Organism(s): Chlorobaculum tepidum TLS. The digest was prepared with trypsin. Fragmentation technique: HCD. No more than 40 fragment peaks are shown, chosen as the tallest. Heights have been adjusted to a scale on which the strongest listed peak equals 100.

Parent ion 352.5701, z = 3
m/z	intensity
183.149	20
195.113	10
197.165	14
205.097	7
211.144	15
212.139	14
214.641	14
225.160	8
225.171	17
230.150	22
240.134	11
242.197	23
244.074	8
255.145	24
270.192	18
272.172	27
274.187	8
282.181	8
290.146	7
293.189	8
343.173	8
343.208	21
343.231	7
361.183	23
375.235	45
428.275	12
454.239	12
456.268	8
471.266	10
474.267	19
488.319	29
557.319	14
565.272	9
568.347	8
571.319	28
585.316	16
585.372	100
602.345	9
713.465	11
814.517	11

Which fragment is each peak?
- 274.187: y2 +VR
- 375.235: y3 +T
- 488.319: y4 +L
- 585.372: y5 +P
- 293.189: y5(2+)
- 713.465: y6 +K
- 814.517: y7 +T
- 343.231: b3 +KLT
- 568.347: y5-NH3
- 225.160: b2-NH3

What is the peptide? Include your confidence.
#1 KLTKPLTVR | 99%

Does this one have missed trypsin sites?
1 in total, after K1.

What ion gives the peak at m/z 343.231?
m/z 343.231: b3, the first 3 residues (KLT), charge 1+.

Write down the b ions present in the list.
b3.